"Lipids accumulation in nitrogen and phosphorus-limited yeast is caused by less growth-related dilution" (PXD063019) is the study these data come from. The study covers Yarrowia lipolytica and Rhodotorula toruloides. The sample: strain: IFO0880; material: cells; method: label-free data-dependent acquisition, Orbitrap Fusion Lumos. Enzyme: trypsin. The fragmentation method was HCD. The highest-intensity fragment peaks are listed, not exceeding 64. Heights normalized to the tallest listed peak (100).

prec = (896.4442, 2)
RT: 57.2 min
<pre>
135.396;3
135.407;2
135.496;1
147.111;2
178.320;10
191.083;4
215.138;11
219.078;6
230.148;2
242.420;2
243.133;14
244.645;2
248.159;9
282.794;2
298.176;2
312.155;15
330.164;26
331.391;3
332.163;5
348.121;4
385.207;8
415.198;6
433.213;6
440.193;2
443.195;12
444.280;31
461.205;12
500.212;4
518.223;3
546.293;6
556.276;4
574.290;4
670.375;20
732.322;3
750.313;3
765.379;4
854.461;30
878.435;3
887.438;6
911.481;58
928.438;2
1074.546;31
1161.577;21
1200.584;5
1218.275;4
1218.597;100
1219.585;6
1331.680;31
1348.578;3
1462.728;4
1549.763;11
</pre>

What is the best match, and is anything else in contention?
1) LESMIGSYGPSPEPVTK, 99%

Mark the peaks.
147.111 -> y1, 248.159 -> y2, 444.280 -> y4, 670.375 -> y6, 854.461 -> y8, 911.481 -> y9, 1074.546 -> y10, 1161.577 -> y11, 1218.597 -> y12, 1331.680 -> y13, 1462.728 -> y14, 1549.763 -> y15, 243.133 -> b2, 330.164 -> b3, 461.205 -> b4, 574.290 -> b5, 230.148 -> y2-H2O, 1200.584 -> y12-H2O, 312.155 -> b3-H2O, 443.195 -> b4-H2O, 556.276 -> b5-H2O, 215.138 -> a2, 433.213 -> a4, 546.293 -> a5, 887.438 -> p-H2O(2+), 191.083 -> internal SM-CO, 219.078 -> internal SM, 298.176 -> internal PVT, 332.163 -> internal SMI, 348.121 -> internal ESM

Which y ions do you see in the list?
y1, y2, y4, y6, y8, y9, y10, y11, y12, y13, y14 and y15.

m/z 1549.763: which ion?
It is y15 at m/z 1549.763: the last 15 residues (SMIGSYGPSPEPVTK), charge 1+.

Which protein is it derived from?
Rho GDP-dissociation inhibitor (AAT19DRAFT_15022, A0A061ARP6, Rhodotorula toruloides), residues 142 to 158; the same sequence is also encoded elsewhere (other genes: 1).